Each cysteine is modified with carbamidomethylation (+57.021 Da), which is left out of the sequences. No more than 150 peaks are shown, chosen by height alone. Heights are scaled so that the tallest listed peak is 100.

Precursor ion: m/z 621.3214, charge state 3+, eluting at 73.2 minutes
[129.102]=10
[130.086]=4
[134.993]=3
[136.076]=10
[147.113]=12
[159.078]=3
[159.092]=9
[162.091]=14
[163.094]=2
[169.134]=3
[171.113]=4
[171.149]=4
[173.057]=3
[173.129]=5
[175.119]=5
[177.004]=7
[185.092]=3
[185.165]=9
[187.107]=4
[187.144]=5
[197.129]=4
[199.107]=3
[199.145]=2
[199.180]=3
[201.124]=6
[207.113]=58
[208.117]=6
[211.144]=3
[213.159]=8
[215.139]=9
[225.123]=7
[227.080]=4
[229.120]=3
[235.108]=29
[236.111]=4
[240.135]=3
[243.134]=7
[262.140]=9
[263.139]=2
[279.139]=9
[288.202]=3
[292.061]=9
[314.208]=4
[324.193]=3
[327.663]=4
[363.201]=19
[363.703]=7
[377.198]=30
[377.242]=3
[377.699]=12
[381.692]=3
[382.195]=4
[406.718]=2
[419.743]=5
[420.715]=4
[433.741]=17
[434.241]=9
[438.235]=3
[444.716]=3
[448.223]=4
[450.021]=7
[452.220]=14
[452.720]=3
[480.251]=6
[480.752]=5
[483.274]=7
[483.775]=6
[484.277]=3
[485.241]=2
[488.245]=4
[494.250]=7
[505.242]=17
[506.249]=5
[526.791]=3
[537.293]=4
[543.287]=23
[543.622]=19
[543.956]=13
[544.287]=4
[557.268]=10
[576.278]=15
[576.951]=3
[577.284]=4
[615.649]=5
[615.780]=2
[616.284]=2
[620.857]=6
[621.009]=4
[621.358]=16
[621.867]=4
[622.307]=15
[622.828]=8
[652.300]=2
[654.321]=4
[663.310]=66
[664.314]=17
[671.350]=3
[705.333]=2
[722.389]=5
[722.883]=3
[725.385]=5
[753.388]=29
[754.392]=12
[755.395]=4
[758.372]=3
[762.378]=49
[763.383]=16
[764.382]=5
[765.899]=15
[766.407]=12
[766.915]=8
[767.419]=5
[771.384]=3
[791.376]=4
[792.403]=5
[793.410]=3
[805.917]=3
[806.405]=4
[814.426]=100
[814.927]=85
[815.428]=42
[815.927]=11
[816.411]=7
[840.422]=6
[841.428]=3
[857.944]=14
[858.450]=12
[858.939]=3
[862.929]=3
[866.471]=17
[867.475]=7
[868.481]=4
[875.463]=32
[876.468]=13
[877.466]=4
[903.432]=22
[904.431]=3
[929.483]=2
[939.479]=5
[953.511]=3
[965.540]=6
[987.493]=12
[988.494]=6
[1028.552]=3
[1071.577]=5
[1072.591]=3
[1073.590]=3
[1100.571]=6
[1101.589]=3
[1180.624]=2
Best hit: FSPSTRDPVIVSAGWDK
Confidence in the match: very high
Other possibilities: n/a
Elemental formula: C84H128N22O26
Backbone bonds with an ion: 14 of 16
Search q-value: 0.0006
Protein: Small ribosomal subunit protein RACK1 (WBGene00096829, A0A8R1Y7N3)
Position in protein: 162-178
Taxon: Pristionchus pacificus
Measured neutral mass: 1860.942 Da
Order taken from the database: T5-D7
Assigned peaks:
- 814.43: y15^2
- 814.93: y15^2+i
- 663.31: y6
- 207.11: a2
- 762.38: y7
- 815.43: y15^2+2i
- 875.46: y8
- 235.11: b2
- 543.29: y15^3
- 543.62: y15^3+i
- 664.31: y6+i
- 505.24: y4
- 763.38: y7+i
- 765.90: y14^2
- 576.28: y5
- 857.94: y16^2
- 876.47: y8+i
- 543.96: y15^3+2i
- 987.49: b9
- 147.11: y1
- 858.45: y16^2+i
- 766.41: y14^2+i
- 815.93: y15^2+3i
- 557.27: internal PSTRD
- 129.10: y1-H2O
- 185.17: internal VI-CO
- 262.14: y2
- 159.09: Imm-W
- 213.16: internal VI
- 766.92: y14^2+2i
- 494.25: b9^2
- 988.49: b9+i
- 1100.57: b10
- 208.12: a2+i
- 764.38: y7+2i
- 1071.58: y10
- 792.40: b15-NH3^2
- 506.25: y4+i
- 767.42: y14^2+3i
- 722.39: y13^2
- 615.65: parent-NH3^3
- 791.38: b7
- 197.13: internal PV
- 448.22: y3
- 130.09: y1-NH3
- 187.11: internal VS
- 577.28: y5+i
- 877.47: y8+2i
- 654.32: internal PSTRDP
- 236.11: b2+i
- 544.29: y15^3+3i
- 438.24: y8^2
- 159.08: internal SA
- 805.92: y15-NH3^2
- 185.09: internal SP
- 169.13: internal PV-CO
- 381.69: y7^2
- 444.72: b8^2
- 485.24: b9-H2O^2

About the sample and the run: Species listed for the study: Caenorhabditis briggsae and Pristionchus pacificus. The protein sample was treated with trypsin for digestion. The instrument was Q Exactive Plus, and the fragmentation method was HCD.